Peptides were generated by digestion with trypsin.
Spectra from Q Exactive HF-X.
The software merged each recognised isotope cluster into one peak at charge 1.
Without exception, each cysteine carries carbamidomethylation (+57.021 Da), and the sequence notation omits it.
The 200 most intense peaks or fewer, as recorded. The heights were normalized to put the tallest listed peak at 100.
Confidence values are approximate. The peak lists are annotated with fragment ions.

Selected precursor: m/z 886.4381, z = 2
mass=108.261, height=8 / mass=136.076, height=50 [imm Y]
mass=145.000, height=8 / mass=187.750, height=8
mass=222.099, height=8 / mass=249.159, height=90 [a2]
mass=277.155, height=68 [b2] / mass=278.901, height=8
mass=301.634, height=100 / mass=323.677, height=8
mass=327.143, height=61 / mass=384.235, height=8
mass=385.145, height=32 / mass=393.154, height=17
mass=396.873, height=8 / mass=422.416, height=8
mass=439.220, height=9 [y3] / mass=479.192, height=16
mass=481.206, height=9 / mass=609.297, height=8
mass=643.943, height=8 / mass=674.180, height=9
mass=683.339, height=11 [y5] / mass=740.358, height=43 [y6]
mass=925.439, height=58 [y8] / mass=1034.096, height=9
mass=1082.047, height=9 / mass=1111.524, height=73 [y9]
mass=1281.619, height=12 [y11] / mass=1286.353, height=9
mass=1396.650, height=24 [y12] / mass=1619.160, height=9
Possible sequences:
1) YLVDGLWGQGPFYEK - 99%
Modified residues: none; Molecular formula: C86H118N18O23; Precursor mass error: -0.0 ppm; Intensity explained: 55%; Backbone bonds with an ion: 8 of 14; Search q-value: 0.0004; Residues whose order the peaks leave open: Y1-L2, G5-L6, G8-Q9, P11-F12, Y13-K15